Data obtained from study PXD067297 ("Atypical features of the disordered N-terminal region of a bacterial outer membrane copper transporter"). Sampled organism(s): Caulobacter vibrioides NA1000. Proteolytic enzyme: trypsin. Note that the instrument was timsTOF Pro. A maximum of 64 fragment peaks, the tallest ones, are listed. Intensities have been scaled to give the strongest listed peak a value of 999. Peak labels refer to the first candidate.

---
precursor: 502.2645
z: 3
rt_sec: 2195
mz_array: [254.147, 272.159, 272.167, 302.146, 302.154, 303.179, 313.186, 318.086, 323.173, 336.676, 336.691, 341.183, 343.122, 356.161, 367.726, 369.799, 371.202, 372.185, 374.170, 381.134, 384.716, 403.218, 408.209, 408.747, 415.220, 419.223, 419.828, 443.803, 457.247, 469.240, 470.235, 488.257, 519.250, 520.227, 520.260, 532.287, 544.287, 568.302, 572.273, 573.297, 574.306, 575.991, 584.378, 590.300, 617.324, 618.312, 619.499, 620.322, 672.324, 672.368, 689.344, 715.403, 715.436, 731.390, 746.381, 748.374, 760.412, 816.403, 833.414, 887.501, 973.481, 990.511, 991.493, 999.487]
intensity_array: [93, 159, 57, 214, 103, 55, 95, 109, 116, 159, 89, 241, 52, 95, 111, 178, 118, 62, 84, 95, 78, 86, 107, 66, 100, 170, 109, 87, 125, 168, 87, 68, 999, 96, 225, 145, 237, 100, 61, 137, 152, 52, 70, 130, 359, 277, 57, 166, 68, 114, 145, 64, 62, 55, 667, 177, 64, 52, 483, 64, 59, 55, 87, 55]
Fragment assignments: [(519.250, "y_4"), (746.381, "y_7"), (833.414, "y_8"), (617.324, "y_12^2+"), (618.312, "y_5"), (341.183, "internal PGVS"), (302.146, "internal FPG"), (419.223, "b_4"), (469.240, "internal PGVSGA"), (272.159, "b_3"), (689.344, "y_6"), (573.297, "b_6"), (672.368, "b_7"), (408.209, "y_8-H2O^2+"), (254.147, "b_3-H2O"), (672.324, "y_6-NH3"), (303.179, "y_2")]
Ranked matches:
#1 SALFPGVSGAVSEQR, very strong, 99%
PTMs: none
Elemental formula: C65H105N19O22
Theoretical neutral mass: 1503.7682 Da
Precursor mass error: +2.3 ppm
Explained intensity: 49%
Bonds covered: 9 of 14
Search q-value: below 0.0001
Measured neutral mass: 1503.772 Da
Order not fixed by the main ion series: S1-L3, P5-G6, S12-E13, Q14-R15